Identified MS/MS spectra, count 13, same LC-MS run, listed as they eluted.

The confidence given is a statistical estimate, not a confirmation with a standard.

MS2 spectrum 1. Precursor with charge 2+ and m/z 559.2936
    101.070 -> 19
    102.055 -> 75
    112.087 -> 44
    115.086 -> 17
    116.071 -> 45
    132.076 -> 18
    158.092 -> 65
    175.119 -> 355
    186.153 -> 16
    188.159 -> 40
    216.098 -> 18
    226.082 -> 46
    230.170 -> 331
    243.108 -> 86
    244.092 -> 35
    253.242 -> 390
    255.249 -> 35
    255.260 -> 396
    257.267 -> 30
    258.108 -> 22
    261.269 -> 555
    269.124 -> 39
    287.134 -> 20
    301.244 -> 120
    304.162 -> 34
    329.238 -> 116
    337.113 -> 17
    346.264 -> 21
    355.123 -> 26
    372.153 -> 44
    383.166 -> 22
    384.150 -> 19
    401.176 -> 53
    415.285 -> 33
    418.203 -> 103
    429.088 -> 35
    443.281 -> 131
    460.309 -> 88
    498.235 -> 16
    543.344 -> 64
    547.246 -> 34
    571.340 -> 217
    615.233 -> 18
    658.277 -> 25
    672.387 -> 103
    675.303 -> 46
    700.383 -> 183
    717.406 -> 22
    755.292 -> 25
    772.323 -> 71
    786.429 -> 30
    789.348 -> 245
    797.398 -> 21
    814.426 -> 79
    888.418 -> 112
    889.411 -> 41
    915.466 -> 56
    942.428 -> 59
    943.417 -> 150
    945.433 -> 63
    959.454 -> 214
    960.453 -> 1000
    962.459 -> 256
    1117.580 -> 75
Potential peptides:
* [TMT6plex]-VNQENER, confident
Modifications: a TMT 6/10/11-plex tag on the N-terminus | Elemental formula: C42[13C]4H77N14[15N]O17 | Monoisotopic mass: 1116.5726 Da | Explained intensity: 40% | Protein match: Actinin alpha (MGAL_10B074205, A0A8B6H3U1) | Protein positions: 78-84 | Taxon: Mytilus galloprovincialis
Matched peaks: 175.119 y1 +R, 304.162 y2 +E, 418.203 y3 +N, 547.246 y4 +E, 675.303 y5 +Q, 789.348 y6 +N, 329.238 b1 +[TMT6plex]-V, 443.281 b2 +N, 571.340 b3 +Q, 700.383 b4 +E, 814.426 b5 +N, 158.092 y1-NH3, 287.134 y2-NH3, 401.176 y3-NH3, 658.277 y5-NH3, 772.323 y6-NH3, 797.398 b5-NH3, 301.244 a1, 415.285 a2, 543.344 a3, 672.387 a4, 786.429 a5, 1117.580 prec, 372.153 internal-NQE, 101.070 imm. Q, 102.055 imm. E, 112.087 imm. R-NH3, 230.170 whole tag

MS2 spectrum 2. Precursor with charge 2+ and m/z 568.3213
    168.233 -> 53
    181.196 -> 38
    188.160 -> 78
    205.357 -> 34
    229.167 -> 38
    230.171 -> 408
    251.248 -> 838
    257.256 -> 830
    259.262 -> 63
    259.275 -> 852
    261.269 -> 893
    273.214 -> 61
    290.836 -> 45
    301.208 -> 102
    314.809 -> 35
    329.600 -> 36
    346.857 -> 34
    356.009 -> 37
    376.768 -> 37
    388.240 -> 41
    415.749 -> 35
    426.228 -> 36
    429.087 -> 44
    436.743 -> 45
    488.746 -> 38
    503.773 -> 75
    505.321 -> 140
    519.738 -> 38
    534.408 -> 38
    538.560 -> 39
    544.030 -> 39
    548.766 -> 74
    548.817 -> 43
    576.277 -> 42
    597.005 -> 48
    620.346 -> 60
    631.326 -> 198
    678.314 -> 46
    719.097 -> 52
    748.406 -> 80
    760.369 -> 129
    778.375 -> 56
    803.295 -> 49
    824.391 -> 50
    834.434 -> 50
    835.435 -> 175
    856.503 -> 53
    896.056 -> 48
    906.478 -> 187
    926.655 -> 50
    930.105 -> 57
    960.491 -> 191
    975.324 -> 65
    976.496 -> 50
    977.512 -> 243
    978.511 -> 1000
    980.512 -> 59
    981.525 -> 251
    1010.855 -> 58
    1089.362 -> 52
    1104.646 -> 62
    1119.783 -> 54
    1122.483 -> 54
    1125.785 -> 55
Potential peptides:
* [TMT6plex]-ASAGDEK[TMT6plex], fairly confident
Modifications: a TMT 6/10/11-plex tag on the N-terminus and a TMT 6/10/11-plex tag on K7 | Elemental formula: C42[13C]8H84N10[15N]2O17 | Monoisotopic mass: 1134.6286 Da | Explained intensity: 16% | Protein match: EF-hand domain-containing protein (MGAL_10B006061, A0A8B6FWZ8) | Protein positions: 365-371 | Taxon: Mytilus galloprovincialis
Matched peaks: 505.321 y2 +EK[TMT6plex], 620.346 y3 +D, 748.406 y5 +AG, 835.435 y6 +S, 301.208 b1 +[TMT6plex]-A, 388.240 b2 +S, 631.326 b5 +AGD, 760.369 b6 +E, 273.214 a1, 230.171 whole tag

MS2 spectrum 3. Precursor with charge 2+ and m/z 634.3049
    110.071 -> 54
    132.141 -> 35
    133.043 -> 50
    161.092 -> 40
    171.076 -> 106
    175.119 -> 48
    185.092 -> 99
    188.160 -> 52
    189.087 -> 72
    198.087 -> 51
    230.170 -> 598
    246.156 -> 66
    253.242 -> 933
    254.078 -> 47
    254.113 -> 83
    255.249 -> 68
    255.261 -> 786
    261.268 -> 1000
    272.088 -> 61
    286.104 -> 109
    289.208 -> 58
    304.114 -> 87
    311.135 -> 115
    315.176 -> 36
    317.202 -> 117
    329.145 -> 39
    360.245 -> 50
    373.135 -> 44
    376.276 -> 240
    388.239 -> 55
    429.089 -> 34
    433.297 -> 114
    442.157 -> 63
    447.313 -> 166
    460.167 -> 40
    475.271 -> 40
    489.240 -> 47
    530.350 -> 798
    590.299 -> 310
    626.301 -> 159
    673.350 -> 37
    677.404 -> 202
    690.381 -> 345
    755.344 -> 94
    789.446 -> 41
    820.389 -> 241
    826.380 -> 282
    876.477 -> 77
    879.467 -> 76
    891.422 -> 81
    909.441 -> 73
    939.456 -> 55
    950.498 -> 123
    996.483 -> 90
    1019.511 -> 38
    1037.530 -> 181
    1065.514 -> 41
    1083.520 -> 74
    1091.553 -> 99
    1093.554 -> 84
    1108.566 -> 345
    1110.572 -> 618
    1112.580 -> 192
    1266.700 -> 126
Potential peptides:
* [Acetyl]-AASGIAEHNEAR, fairly confident
Modifications: acetylation on the N-terminus | Elemental formula: C51H82N18O20 | Monoisotopic mass: 1266.5953 Da | Explained intensity: 13% | Protein match: Uncharacterized protein (MGAL_10B091382, A0A8B6CJU8) | Protein positions: 2-13 | Taxon: Mytilus galloprovincialis
Matched peaks: 175.119 y1 +R, 246.156 y2 +A, 489.240 y4 +NE, 626.301 y5 +H, 755.344 y6 +E, 826.380 y7 +A, 939.456 y8 +I, 996.483 y9 +G, 1083.520 y10 +S, 185.092 b2 +[Acetyl]-AA, 329.145 b4 +SG, 1065.514 y10-H2O, 254.113 b3-H2O, 311.135 b4-H2O, 110.071 imm. H

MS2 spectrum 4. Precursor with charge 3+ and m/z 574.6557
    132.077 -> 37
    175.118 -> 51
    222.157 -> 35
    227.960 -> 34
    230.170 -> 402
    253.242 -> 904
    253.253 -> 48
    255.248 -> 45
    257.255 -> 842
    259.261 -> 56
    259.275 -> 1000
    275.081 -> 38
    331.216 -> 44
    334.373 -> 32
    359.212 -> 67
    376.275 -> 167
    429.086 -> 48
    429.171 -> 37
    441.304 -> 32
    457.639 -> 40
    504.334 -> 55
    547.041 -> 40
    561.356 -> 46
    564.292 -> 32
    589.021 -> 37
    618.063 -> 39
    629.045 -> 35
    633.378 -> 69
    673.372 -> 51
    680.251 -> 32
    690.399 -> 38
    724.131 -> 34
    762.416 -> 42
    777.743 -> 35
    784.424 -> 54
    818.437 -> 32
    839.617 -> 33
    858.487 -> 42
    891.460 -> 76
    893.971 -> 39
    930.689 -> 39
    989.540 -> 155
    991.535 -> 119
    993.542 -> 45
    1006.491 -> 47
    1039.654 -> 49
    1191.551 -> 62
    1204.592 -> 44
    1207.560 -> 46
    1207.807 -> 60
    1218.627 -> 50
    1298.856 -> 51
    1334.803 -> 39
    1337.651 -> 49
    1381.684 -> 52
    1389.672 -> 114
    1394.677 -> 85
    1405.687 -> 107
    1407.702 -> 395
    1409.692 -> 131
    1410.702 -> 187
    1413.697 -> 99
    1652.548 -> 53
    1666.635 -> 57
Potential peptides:
* [TMT6plex]-EK[TMT6plex]DEEEQK[TMT6plex], fairly confident
Modifications: a TMT 6/10/11-plex tag on the N-terminus, a TMT 6/10/11-plex tag on K2 and a TMT 6/10/11-plex tag on K8 | Elemental formula: C65[13C]12H127N14[15N]3O26 | Monoisotopic mass: 1720.9452 Da | Explained intensity: 15% | Protein match: Nuclear migration protein nudC (MGAL_10B074680, A0A8B6GXZ3) | Protein positions: 73-80 | Taxon: Mytilus galloprovincialis
Matched peaks: 376.275 y1 +K[TMT6plex], 504.334 y2 +Q, 633.378 y3 +E, 762.416 y4 +E, 891.460 y5 +E, 1006.491 y6 +D, 359.212 b1 +[TMT6plex]-E, 1218.627 b6, 673.372 y7-H2O²⁺, 331.216 a1, 230.170 whole tag

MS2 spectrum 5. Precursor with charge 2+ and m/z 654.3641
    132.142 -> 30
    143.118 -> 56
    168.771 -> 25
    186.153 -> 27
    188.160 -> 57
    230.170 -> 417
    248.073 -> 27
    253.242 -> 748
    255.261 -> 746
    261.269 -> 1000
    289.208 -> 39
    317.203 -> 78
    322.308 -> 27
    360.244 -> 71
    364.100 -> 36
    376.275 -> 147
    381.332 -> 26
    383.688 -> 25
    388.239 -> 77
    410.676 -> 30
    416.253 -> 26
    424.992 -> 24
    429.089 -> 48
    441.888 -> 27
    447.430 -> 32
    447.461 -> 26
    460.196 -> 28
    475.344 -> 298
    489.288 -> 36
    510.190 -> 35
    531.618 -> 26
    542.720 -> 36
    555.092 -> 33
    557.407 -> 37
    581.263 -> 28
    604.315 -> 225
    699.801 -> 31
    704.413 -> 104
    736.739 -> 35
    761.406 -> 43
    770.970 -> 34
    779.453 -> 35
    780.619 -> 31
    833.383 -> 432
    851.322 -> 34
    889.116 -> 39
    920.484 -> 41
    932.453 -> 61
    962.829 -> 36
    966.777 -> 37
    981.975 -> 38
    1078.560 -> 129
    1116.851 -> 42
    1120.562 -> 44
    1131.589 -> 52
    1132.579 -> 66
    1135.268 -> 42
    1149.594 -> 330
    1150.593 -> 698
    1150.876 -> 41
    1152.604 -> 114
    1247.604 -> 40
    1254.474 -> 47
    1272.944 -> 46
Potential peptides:
* [TMT6plex]-SATDNDVK[TMT6plex], confident
Modifications: a TMT 6/10/11-plex tag on the N-terminus and a TMT 6/10/11-plex tag on K8 | Elemental formula: C49[13C]8H96N12[15N]2O20 | Monoisotopic mass: 1306.7134 Da | Explained intensity: 27%
Matched peaks: 376.275 y1 +K[TMT6plex], 475.344 y2 +V, 704.413 y4 +ND, 920.484 y6 +TD, 317.203 b1 +[TMT6plex]-S, 388.239 b2 +A, 489.288 b3 +T, 604.315 b4 +D, 833.383 b6 +ND, 932.453 b7 +V, 289.208 a1, 360.244 a2, 230.170 whole tag

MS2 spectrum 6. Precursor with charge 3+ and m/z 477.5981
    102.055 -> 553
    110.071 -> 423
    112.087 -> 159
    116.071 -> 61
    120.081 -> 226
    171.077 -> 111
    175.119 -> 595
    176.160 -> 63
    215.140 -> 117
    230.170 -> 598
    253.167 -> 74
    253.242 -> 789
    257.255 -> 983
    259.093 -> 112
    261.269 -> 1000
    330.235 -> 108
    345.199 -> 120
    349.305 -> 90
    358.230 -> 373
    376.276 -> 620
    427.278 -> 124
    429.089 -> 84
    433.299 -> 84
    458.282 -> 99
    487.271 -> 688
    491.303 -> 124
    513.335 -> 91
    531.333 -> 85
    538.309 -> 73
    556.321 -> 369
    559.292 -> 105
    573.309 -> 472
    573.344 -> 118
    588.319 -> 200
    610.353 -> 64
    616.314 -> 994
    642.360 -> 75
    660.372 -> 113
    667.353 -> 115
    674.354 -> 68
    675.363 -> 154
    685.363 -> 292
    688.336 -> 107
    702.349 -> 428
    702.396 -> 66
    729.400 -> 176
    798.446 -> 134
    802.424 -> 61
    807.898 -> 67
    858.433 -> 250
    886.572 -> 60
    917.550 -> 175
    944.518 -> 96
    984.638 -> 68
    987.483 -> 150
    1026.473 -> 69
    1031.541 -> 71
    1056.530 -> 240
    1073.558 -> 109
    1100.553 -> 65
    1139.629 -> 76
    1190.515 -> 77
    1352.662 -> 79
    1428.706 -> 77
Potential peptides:
* [TMT6plex]-QEELEEIRR, confident
Modifications: a TMT 6/10/11-plex tag on the N-terminus | Elemental formula: C57[13C]4H104N17[15N]O21 | Monoisotopic mass: 1429.7728 Da | Explained intensity: 45%
Matched peaks: 175.119 y1 +R, 573.344 y4 +EIR, 702.396 y5 +E, 944.518 y7 +EL, 1073.558 y8 +E, 358.230 b1 +[TMT6plex]-Q, 487.271 b2 +E, 616.314 b3 +E, 729.400 b4 +L, 858.433 b5 +E, 987.483 b6 +E, 1100.553 b7 +I, 427.278 y3-NH3, 556.321 y4-NH3, 685.363 y5-NH3, 798.446 y6-NH3, 1056.530 y8-NH3, 330.235 a1, 588.319 a3, 102.055 imm. E, 112.087 imm. R-NH3, 230.170 whole tag

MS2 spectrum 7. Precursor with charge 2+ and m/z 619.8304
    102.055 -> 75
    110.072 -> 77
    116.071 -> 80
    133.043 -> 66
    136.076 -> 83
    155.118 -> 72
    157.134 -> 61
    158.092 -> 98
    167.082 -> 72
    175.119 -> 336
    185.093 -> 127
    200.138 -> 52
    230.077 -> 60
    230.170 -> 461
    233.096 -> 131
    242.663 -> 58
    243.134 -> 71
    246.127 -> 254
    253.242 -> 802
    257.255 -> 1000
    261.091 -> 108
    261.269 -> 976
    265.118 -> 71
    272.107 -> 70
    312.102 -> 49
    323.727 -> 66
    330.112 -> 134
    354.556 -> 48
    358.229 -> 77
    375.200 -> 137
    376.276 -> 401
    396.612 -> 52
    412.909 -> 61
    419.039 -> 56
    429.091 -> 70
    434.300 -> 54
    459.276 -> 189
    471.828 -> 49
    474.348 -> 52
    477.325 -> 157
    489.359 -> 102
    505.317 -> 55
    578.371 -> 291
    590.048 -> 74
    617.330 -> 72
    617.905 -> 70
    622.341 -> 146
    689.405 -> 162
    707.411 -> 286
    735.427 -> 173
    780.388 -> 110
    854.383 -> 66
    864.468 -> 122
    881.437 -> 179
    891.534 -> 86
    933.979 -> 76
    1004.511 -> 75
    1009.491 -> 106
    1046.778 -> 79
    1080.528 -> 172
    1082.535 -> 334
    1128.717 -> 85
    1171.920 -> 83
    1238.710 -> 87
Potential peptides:
* [TMT6plex]-QTYLEAER, confident
Modifications: a TMT 6/10/11-plex tag on the N-terminus | Elemental formula: C51[13C]4H88N13[15N]O18 | Monoisotopic mass: 1237.6506 Da | Explained intensity: 23% | Protein match: Androglobin (MGAL_10B065436, A0A8B6EPP0) | Protein positions: 1712-1719 | Taxon: Mytilus galloprovincialis
Matched peaks: 175.119 y1 +R, 375.200 y3 +AE, 617.330 y5 +LE, 780.388 y6 +Y, 881.437 y7 +T, 358.229 b1 +[TMT6plex]-Q, 459.276 b2 +T, 622.341 b3 +Y, 735.427 b4 +L, 864.468 b5 +E, 158.092 y1-NH3, 102.055 imm. E, 136.076 imm. Y, 230.170 whole tag

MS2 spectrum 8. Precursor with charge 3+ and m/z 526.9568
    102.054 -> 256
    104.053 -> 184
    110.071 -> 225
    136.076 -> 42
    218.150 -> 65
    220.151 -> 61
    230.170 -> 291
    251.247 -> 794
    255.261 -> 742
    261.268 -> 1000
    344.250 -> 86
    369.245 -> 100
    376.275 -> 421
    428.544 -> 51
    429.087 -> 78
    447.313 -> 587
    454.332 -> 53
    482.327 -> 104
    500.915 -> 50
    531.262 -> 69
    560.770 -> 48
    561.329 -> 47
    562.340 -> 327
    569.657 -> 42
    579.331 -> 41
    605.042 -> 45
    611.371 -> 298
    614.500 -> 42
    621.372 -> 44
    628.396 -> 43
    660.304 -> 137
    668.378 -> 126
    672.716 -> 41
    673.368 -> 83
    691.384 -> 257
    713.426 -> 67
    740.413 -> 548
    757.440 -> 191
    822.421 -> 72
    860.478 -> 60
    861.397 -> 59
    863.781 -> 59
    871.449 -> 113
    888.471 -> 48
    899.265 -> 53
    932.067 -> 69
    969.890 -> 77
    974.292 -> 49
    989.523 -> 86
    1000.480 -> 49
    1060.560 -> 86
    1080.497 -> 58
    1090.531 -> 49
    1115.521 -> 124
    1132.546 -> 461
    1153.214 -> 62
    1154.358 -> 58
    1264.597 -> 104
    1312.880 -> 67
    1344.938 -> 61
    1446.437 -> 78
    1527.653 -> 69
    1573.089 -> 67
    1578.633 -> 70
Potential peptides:
* [TMT6plex]-RIEEMEDAK[TMT6plex], confident
Modifications: a TMT 6/10/11-plex tag on the N-terminus and a TMT 6/10/11-plex tag on K9 | Elemental formula: C61[13C]8H117N15[15N]2O22S | Monoisotopic mass: 1577.8489 Da | Explained intensity: 45% | Protein match: Tektin (MGAL_10B089700, A0A8B6FPY5) | Protein positions: 309-317 | Taxon: Mytilus galloprovincialis
Matched peaks: 376.275 y1 +K[TMT6plex], 447.313 y2 +A, 562.340 y3 +D, 691.384 y4 +E, 822.421 y5 +M, 1080.497 y7 +EE, 628.396 b3 +[TMT6plex]-RIE, 757.440 b4 +E, 1132.546 b7 +MED, 673.368 y4-H2O, 482.327 b2-NH3, 611.371 b3-NH3, 740.413 b4-NH3, 871.449 b5-NH3, 1115.521 b7-NH3, 102.054 imm. E, 104.053 imm. M, 230.170 whole tag

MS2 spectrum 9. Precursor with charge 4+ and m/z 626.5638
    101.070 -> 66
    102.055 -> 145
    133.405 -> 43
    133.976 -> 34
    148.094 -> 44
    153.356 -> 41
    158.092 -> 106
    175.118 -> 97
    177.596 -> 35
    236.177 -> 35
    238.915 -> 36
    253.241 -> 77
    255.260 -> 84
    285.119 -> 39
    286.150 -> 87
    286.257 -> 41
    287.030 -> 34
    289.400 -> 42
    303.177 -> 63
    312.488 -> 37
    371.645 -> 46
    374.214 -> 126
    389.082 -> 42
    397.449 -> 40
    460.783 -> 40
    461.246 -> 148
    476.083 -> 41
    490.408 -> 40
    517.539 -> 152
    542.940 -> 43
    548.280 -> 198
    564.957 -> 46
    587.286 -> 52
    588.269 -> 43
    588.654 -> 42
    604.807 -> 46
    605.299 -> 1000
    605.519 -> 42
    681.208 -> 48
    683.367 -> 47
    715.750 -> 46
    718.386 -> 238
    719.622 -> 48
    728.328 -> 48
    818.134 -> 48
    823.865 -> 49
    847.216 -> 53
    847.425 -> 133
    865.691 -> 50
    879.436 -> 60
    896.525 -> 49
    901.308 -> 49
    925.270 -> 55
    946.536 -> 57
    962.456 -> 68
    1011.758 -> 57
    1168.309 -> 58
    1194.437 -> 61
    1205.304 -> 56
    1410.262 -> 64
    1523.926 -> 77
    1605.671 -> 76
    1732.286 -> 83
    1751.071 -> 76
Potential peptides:
* [TMT6plex]-RNAEAERDELQDEIGSSAAGR, fairly confident
Modifications: a TMT 6/10/11-plex tag on the N-terminus | Elemental formula: C97[13C]4H168N33[15N]O40 | Monoisotopic mass: 2502.2262 Da | Explained intensity: 51% | Protein match: Myosin heavy chain (MGAL_10B062845, A0A8B6EPW8) | Protein positions: 1229-1249 | Taxon: Mytilus galloprovincialis
Matched peaks: 175.118 y1 +R, 303.177 y3 +AG, 374.214 y4 +A, 461.246 y5 +S, 548.280 y6 +S, 605.299 y7 +G, 718.386 y8 +I, 847.425 y9 +E, 962.456 y10 +D, 158.092 y1-NH3, 286.150 y3-NH3, 587.286 y7-H2O, 588.269 y7-NH3, 683.367 b4-NH3, 101.070 imm. Q, 102.055 imm. E

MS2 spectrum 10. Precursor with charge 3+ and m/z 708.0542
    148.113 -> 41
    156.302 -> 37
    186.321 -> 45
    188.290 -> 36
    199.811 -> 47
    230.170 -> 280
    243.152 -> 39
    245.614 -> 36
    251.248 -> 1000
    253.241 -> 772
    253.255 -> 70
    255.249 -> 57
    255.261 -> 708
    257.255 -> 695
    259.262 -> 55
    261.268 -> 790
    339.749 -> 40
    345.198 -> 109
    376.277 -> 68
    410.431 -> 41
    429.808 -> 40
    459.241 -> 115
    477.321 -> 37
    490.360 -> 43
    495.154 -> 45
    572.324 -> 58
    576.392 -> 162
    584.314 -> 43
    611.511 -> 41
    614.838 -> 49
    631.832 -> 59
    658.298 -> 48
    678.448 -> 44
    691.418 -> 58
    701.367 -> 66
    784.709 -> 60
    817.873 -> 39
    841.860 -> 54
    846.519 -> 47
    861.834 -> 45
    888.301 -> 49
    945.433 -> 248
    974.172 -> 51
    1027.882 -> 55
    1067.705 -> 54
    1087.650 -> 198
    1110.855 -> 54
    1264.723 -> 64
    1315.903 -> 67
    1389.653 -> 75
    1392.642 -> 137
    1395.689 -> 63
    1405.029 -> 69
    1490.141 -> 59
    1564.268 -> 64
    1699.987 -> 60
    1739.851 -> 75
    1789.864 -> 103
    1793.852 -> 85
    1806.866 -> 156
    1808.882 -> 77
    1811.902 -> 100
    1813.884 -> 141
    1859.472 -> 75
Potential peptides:
* [TMT6plex]-DNIEEDK[TMT6plex]EDVTK[TMT6plex], fairly confident
Modifications: a TMT 6/10/11-plex tag on the N-terminus, a TMT 6/10/11-plex tag on K7 and a TMT 6/10/11-plex tag on K12 | Elemental formula: C82[13C]12H155N18[15N]3O33 | Monoisotopic mass: 2121.1410 Da | Explained intensity: 14% | Protein match: Rootletin (MGAL_10B030738, A0A8B6DTX0) | Protein positions: 680-691 | Taxon: Mytilus galloprovincialis
Matched peaks: 376.277 y1 +K[TMT6plex], 477.321 y2 +T, 576.392 y3 +V, 691.418 y4 +D, 345.198 b1 +[TMT6plex]-D, 459.241 b2 +N, 572.324 b3 +I, 701.367 b4 +E, 945.433 b6 +ED, 230.170 whole tag

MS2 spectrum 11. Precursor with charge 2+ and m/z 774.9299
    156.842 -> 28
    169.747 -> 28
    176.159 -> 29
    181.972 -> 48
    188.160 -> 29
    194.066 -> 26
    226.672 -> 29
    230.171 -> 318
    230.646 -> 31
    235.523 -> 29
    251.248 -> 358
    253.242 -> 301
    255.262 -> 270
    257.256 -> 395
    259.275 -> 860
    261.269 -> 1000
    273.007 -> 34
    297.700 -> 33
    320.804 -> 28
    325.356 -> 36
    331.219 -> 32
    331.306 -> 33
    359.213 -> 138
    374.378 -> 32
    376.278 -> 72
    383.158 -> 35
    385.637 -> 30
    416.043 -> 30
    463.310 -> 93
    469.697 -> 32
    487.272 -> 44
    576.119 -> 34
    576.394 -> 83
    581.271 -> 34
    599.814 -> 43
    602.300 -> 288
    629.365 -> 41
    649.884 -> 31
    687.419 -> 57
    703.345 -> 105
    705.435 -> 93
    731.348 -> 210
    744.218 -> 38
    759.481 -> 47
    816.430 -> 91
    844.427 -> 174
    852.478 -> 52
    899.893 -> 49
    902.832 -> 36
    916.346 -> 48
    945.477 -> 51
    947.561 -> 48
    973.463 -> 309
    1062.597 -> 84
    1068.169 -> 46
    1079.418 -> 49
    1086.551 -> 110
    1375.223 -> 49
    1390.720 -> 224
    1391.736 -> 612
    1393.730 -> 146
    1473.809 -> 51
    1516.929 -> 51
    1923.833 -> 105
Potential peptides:
* [TMT6plex]-EQDEIELSK[TMT6plex], confident
Modifications: a TMT 6/10/11-plex tag on the N-terminus and a TMT 6/10/11-plex tag on K9 | Elemental formula: C61[13C]8H115N13[15N]2O24 | Monoisotopic mass: 1547.8448 Da | Explained intensity: 30% | Protein match: Major vault protein (MGAL_10B032723, A0A8B6C603) | Protein positions: 814-822 | Taxon: Mytilus galloprovincialis
Matched peaks: 376.278 y1 +K[TMT6plex], 463.310 y2 +S, 576.394 y3 +L, 705.435 y4 +E, 947.561 y6 +EI, 1062.597 y7 +D, 359.213 b1 +[TMT6plex]-E, 487.272 b2 +Q, 602.300 b3 +D, 731.348 b4 +E, 844.427 b5 +I, 973.463 b6 +E, 1086.551 b7 +L, 687.419 y4-H2O, 331.219 a1, 703.345 a4, 816.430 a5, 945.477 a6, 230.171 whole tag

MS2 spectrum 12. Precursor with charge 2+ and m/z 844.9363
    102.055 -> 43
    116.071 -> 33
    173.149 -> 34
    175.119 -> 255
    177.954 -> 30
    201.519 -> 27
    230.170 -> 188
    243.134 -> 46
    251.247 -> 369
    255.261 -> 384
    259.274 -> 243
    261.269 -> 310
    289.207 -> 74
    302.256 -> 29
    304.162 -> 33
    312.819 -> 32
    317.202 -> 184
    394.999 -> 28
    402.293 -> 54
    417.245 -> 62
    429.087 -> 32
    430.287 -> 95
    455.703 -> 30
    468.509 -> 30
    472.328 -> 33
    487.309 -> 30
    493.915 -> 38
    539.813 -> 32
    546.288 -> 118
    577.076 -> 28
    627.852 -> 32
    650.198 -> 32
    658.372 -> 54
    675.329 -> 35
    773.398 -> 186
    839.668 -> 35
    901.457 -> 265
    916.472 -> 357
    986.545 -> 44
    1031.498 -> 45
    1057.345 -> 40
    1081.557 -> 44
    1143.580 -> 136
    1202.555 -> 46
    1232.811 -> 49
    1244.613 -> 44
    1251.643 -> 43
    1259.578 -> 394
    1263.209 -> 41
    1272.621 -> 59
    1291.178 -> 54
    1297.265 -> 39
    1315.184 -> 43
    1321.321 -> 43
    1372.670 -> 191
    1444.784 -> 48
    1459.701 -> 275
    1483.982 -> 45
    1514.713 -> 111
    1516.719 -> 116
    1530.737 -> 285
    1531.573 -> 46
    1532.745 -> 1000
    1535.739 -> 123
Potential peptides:
* [TMT6plex]-SIGGNDQLEELER, confident
Modifications: a TMT 6/10/11-plex tag on the N-terminus | Elemental formula: C67[13C]4H118N19[15N]O27 | Monoisotopic mass: 1687.8580 Da | Explained intensity: 40% | Protein match: Glutaredoxin 3 (MGAL_10B013905, A0A8B6FCK0) | Protein positions: 80-92 | Taxon: Mytilus galloprovincialis
Matched peaks: 175.119 y1 +R, 304.162 y2 +E, 417.245 y3 +L, 546.288 y4 +E, 675.329 y5 +E, 916.472 y7 +QL, 1031.498 y8 +D, 1202.555 y10 +GN, 1259.578 y11 +G, 1372.670 y12 +I, 317.202 b1 +[TMT6plex]-S, 430.287 b2 +I, 487.309 b3 +G, 658.372 b5 +GN, 773.398 b6 +D, 901.457 b7 +Q, 1143.580 b9 +LE, 1272.621 b10 +E, 289.207 a1, 402.293 a2, 102.055 imm. E, 230.170 whole tag

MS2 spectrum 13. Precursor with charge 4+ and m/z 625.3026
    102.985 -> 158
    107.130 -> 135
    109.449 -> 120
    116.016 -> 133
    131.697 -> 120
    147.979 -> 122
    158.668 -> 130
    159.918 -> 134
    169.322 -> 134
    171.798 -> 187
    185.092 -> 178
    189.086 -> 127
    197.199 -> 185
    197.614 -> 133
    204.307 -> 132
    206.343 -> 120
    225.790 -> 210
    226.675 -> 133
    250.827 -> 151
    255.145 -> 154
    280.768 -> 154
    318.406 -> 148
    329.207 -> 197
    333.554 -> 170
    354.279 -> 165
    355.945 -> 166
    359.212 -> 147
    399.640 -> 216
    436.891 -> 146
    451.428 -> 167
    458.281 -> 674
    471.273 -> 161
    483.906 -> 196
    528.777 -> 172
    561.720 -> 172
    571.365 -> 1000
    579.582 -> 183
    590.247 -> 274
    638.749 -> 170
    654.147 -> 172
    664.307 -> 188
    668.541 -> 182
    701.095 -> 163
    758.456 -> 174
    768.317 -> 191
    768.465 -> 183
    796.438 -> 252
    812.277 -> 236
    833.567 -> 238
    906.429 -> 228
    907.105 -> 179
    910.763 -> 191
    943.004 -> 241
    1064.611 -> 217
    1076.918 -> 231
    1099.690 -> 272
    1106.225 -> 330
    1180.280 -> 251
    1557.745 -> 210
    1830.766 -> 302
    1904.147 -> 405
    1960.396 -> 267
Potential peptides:
* [TMT6plex]-EVIIPDDAEEHDLEDYNPR, fairly confident
Modifications: a TMT 6/10/11-plex tag on the N-terminus | Elemental formula: C105[13C]4H165N26[15N]O40 | Monoisotopic mass: 2497.1812 Da | Explained intensity: 19% | Protein match: DnaJ homolog subfamily A member 1 (MGAL_10B072769, A0A8B6BTV6) | Protein positions: 351-369 | Taxon: Mytilus galloprovincialis
Matched peaks: 664.307 y5, 906.429 y7 +LE, 359.212 b1 +[TMT6plex]-E, 458.281 b2 +V, 571.365 b3 +I, 255.145 y2-NH3

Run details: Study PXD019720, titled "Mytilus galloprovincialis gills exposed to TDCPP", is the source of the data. The sample material stems from Mytilus galloprovincialis. The peptides result from digestion with trypsin. For these measurements the instrument was LTQ Orbitrap Elite.